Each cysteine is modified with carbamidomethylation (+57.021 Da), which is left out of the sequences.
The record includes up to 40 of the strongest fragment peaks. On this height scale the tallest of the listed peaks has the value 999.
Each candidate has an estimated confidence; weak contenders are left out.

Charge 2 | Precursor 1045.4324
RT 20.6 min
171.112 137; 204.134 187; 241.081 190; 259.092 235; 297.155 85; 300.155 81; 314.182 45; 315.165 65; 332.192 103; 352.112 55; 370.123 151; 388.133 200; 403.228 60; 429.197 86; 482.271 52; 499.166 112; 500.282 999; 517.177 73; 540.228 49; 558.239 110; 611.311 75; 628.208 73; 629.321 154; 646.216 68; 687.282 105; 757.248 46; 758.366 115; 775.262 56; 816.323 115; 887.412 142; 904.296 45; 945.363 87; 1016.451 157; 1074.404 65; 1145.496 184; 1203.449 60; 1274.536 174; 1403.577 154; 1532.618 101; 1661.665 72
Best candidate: AVEEEEEEEEEEEPAQGK
Posterior probability: 99%
PTMs: none; Chemical formula: C84H128N20O42; Calculated monoisotopic mass: 2088.8495 Da; Precursor error: +0.4 ppm; Share of listed intensity explained: 90%; Cleavages seen: 15 of 17; Source protein: RRP12-like protein (RRP12, Q5JTH9); Location: 1052-1069; Precursor neutral mass: 2088.850 Da; Stretches of unproven order: A1-V2, G17-K18
Peak identities: 204.134 y(2), 332.192 y(3), 403.228 y(4), 500.282 y(5), 629.321 y(6), 758.366 y(7), 887.412 y(8), 1016.451 y(9), 1145.496 y(10), 1274.536 y(11), 1403.577 y(12), 1532.618 y(13), 1661.665 y(14), 171.112 b(2), 300.155 b(3), 429.197 b(4), 558.239 b(5), 687.282 b(6), 816.323 b(7), 945.363 b(8), 1074.404 b(9), 1203.449 b(10), 314.182 y(3)-H2O, 315.165 y(3)-NH3, 611.311 y(6)-H2O, 540.228 b(5)-H2O, 241.081 int EE-H2O, 259.092 int EE, 297.155 int PAQ, 370.123 int EEE-H2O, 388.133 int EEE, 517.177 int EEEE

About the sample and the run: Organism(s): Homo sapiens. Conditions of this sample: strain: K562; treatment: none (nuclear proteome); extract: nuclear extract, FASP digest; method: label-free, SAX fractionation; fraction: SAX pH 3. Fragmentation was done with HCD.